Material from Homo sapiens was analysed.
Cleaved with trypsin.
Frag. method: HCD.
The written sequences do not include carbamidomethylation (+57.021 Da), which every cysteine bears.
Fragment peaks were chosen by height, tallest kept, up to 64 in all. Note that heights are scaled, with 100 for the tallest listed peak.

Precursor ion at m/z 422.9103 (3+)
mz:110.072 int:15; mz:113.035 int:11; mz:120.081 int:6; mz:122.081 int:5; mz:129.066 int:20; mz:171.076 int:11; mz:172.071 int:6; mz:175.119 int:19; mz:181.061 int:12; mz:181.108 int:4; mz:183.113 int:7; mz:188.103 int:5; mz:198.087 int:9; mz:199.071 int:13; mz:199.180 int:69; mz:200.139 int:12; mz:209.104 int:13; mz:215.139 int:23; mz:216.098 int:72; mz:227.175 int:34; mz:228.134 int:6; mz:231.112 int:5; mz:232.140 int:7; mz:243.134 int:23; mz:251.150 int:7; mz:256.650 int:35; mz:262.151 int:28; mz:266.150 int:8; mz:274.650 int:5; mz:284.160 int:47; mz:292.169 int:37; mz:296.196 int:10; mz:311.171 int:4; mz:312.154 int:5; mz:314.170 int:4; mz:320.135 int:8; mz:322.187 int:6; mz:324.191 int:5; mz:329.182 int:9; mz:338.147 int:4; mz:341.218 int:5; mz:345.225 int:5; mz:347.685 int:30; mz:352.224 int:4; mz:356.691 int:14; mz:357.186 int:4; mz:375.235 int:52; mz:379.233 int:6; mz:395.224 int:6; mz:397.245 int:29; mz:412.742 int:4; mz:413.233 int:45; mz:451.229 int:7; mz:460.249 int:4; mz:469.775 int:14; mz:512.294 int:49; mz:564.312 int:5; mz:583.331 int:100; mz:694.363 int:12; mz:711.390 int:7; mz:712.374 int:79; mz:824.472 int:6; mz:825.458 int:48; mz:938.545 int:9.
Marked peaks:
110.072	imm H
175.119	y1
181.108	int AH-CO
188.103	a2
198.087	b2-H2O
199.071	b2-NH3
199.180	int LL-CO
200.139	int NL-CO
209.104	int AH
215.139	int LQ(deam)-CO
216.098	b2
227.175	int LL
228.134	int NL
243.134	int LQ(deam)
251.150	int HL
256.650	y4 2+
262.151	y2
292.169	y5 2+
311.171	b3-H2O
312.154	b3-NH3
314.170	int LQ(deam)A
322.187	int AHL
329.182	b3
338.147	int Q(deam)AH
341.218	int NLL
347.685	y6-H2O 2+
356.691	y6 2+
375.235	y3
413.233	y7 2+
451.229	int LQ(deam)AH
469.775	y8 2+
512.294	y4
583.331	y5
694.363	y6-H2O
712.374	y6
825.458	y7
938.545	y8
Sequence: TNLLLQ(deam)AHLSR
How sure: 0.99
Close rivals: none
Mods: deamidation on Q6
Chemical formula: C55H95N17O17
Calculated mass: 1265.7092 Da
Bond coverage: 9 of 10
Observed mass: 1265.709 Da